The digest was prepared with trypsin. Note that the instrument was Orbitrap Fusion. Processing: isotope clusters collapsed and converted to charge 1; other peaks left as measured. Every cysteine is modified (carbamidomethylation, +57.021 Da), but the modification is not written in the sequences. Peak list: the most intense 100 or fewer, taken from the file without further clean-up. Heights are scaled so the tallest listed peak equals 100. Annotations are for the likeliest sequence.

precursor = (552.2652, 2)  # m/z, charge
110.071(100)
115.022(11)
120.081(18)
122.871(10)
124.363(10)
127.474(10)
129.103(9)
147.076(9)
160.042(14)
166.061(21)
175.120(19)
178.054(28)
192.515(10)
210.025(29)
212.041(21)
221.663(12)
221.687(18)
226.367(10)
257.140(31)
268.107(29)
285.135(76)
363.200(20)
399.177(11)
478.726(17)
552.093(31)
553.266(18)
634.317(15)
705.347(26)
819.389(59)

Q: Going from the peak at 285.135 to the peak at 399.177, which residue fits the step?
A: Between the peaks lies a gap of 114.042, matching asparagine (N), for which the residue mass is 114.043.

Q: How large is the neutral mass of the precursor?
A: The value is 1102.516 Da, the product of (m/z − 1.00728) and 2.

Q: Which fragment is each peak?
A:
110.071	immonium H
285.135	b2+
819.389	y8+
257.140	a2+
705.347	y7+
363.200	y3+
175.120	y1+
120.081	immonium F
478.726	y9++
634.317	y6+
399.177	b3+

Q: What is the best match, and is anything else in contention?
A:
1) FHNAGVDTSR [99%]